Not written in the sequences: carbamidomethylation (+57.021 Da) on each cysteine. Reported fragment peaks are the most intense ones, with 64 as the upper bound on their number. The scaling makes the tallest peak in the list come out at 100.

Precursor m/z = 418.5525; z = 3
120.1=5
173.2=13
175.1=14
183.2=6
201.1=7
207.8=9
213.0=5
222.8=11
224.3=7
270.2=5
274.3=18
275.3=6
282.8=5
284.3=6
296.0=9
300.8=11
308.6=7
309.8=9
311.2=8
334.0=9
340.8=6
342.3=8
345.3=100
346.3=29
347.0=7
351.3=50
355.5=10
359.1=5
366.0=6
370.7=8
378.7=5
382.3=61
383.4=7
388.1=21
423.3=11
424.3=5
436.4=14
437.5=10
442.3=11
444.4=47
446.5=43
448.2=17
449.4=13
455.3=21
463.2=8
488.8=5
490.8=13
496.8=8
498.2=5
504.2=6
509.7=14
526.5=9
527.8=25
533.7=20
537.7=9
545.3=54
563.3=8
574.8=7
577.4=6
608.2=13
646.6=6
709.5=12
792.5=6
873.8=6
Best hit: GSRFCTTVAVR (secure)
Formula: C52H88N18O16S
Calculated monoisotopic mass: 1252.6346 Da
Error: +0.8 ppm
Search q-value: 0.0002
Source protein: Lymphocyte antigen 6 family member K (LY6K, A0A4X1UTL0)
Organism: Sus scrofa
Measured neutral mass: 1252.636 Da
Stretches of unproven order: G1-S2, R3-F4
Annotation:
120.1  immonium F
173.2  y3++
175.1  y1+
222.8  y4++
274.3  y2+
345.3  y3+
355.5  b6++
370.7  y9+++
444.4  y4+
446.5  b8-H2O++
448.2  b4+
455.3  b8++
490.8  b9++
545.3  y5+
608.2  b5+
709.5  b6+

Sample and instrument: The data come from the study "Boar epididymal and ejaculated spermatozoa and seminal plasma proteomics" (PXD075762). Organism(s): Sus scrofa domesticus. Proteins were proteolysed with trypsin. For these measurements the instrument was LTQ Orbitrap Velos and fragmentation was done by CID. Fragment tolerance: 0.5 m/z.